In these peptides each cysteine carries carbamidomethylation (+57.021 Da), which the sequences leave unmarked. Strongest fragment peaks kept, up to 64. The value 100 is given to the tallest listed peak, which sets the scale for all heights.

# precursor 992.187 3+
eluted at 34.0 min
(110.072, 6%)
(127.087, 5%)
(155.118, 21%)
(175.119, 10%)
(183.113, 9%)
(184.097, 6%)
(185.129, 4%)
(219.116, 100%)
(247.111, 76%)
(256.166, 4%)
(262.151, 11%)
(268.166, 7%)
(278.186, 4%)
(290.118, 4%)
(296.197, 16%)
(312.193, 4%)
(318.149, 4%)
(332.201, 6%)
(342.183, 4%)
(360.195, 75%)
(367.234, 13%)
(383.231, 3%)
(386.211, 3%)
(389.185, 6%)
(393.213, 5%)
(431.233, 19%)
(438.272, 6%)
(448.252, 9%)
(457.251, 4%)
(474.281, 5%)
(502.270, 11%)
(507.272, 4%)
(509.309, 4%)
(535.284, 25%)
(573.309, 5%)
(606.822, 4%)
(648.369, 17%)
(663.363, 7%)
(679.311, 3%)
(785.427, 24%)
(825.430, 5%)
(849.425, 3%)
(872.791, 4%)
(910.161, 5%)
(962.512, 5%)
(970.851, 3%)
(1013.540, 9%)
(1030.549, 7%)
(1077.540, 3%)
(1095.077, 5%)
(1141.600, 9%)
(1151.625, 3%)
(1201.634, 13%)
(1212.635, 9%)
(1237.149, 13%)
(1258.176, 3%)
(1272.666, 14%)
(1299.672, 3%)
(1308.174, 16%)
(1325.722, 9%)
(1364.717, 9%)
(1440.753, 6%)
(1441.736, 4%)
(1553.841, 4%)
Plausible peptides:
1) M(+15.99)VLAAAGGVEHQQLLDLAQK(+100.02)HLSSVSR [high]
Matched intensity: 83%; Bonds covered: 19 of 26; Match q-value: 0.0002; Protein match: Cytochrome b-c1 complex subunit 1, mitochondrial (Uqcrc1, Q9CZ13); Position in protein: 229-255; Organism: Mus musculus; Precursor neutral mass: 2973.539 Da; Order not fixed by the main ion series: M1-V2, G7-V9, H11-L14, S24-V25
Matched peaks:
(110.072, 6%) "Imm-H"
(127.087, 5%) "unassigned"
(155.118, 21%) "unassigned"
(175.119, 10%) "y1"
(183.113, 9%) "b2-64"
(184.097, 6%) "unassigned"
(185.129, 4%) "int. LA"
(219.116, 100%) "a2"
(247.111, 76%) "b2"
(256.166, 4%) "int. LAA"
(262.151, 11%) "y2"
(268.166, 7%) "unassigned"
(278.186, 4%) "unassigned"
(290.118, 4%) "unassigned"
(296.197, 16%) "b3-64"
(312.193, 4%) "unassigned"
(318.149, 4%) "unassigned"
(332.201, 6%) "a3"
(342.183, 4%) "b3-18"
(360.195, 75%) "b3"
(367.234, 13%) "b4-64"
(383.231, 3%) "unassigned"
(386.211, 3%) "unassigned"
(389.185, 6%) "unassigned"
(393.213, 5%) "unassigned"
(431.233, 19%) "b4"
(438.272, 6%) "b5-64"
(448.252, 9%) "y4"
(457.251, 4%) "unassigned"
(474.281, 5%) "unassigned"
(502.270, 11%) "b5"
(507.272, 4%) "y8(2+)"
(509.309, 4%) "b6-64"
(535.284, 25%) "y5"
(573.309, 5%) "b6"
(606.822, 4%) "y10(2+)"
(648.369, 17%) "y6"
(663.363, 7%) "y11(2+)"
(679.311, 3%) "unassigned"
(785.427, 24%) "y7"
(825.430, 5%) "unassigned"
(849.425, 3%) "unassigned"
(872.791, 4%) "unassigned"
(910.161, 5%) "unassigned"
(962.512, 5%) "unassigned"
(970.851, 3%) "parent-64(3+)"
(1013.540, 9%) "y8"
(1030.549, 7%) "y17(2+)"
(1077.540, 3%) "unassigned"
(1095.077, 5%) "y18(2+)"
(1141.600, 9%) "y9"
(1151.625, 3%) "unassigned"
(1201.634, 13%) "y21(2+)"
(1212.635, 9%) "y10"
(1237.149, 13%) "y22(2+)"
(1258.176, 3%) "unassigned"
(1272.666, 14%) "y23(2+)"
(1299.672, 3%) "y24-17(2+)"
(1308.174, 16%) "y24(2+)"
(1325.722, 9%) "y11"
(1364.717, 9%) "y25(2+)"
(1440.753, 6%) "y12"
(1441.736, 4%) "unassigned"
(1553.841, 4%) "y13"

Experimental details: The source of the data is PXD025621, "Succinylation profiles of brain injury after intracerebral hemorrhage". Sample: Mus musculus. Sample details: strain: C57BL/6; material: brain tissue; treatment: sham (saline injection); time: 3 days after surgery; extract: succinyllysine-enriched peptides. Cleaved with trypsin. Fragmentation: HCD; instrument: Q Exactive HF.